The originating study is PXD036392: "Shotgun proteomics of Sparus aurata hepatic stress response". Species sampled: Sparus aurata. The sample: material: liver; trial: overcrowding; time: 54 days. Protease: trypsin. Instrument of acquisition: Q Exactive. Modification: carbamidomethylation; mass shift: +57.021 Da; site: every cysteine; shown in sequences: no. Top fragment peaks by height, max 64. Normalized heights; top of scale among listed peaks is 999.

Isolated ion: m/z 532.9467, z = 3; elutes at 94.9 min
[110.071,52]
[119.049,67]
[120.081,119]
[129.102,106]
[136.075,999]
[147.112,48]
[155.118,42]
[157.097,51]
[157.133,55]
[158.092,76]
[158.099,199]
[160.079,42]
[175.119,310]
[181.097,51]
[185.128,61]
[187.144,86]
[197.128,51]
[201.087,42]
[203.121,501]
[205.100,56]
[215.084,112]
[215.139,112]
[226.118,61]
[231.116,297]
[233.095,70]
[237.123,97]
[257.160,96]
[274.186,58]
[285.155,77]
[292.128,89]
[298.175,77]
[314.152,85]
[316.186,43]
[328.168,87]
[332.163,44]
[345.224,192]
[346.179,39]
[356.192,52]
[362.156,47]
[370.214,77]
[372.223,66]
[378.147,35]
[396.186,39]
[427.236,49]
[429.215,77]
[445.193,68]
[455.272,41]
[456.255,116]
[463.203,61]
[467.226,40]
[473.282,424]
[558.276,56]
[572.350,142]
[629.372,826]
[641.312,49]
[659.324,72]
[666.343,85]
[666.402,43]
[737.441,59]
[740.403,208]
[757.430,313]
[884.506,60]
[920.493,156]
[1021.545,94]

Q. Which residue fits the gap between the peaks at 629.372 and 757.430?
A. With a residue mass of 128.059, glutamine (Q) matches the gap of 128.058.

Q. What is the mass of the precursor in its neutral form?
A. Subtract 1.00728 from the m/z and multiply the result by 3: 1595.818 Da.

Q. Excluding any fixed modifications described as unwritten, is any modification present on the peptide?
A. No reportable modification.

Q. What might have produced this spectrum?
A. MVMTLTYQGVQAVR, 99%

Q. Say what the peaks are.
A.
136.075	immonium Y
629.372	y6
203.121	a2
473.282	y4
757.430	y7
175.119	y1
231.116	b2
740.403	y7-NH3
345.224	y3
920.493	y8
572.350	y5
456.255	y4-NH3
215.084	int(MT-H2O)
215.139	int(TL)
129.102	int(GV-CO)
257.160	y2-NH3
1021.545	y9
292.128	int(YQ)
328.168	int(MTL-H2O)
187.144	int(TL-CO)
314.152	int(VMT-H2O)
285.155	int(QGV)
298.175	int(TLT-H2O)
158.092	y1-NH3
659.324	b6-H2O
233.095	int(MT)
445.193	b4-H2O
463.203	b4
274.186	y2
558.276	b5-H2O
205.100	int(MT-CO)
356.192	int(GVQA)
157.097	int(GV)
197.128	int(TL-H2O)
362.156	b3
332.163	int(VMT)
316.186	int(TLT)
455.272	y4-H2O
346.179	int(MTL)

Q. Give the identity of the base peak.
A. That peak, m/z 136.075, is immonium Y: the immonium ion of tyrosine.

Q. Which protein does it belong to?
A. Cellular retinoic acid-binding protein 1 (S4S3R9), residues 114 to 127; the same sequence is also encoded elsewhere (other genes: 1).

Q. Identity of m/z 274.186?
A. What appears at m/z 274.186 is y2, namely the last 2 residues (VR), charge 1+.

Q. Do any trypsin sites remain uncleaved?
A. Zero.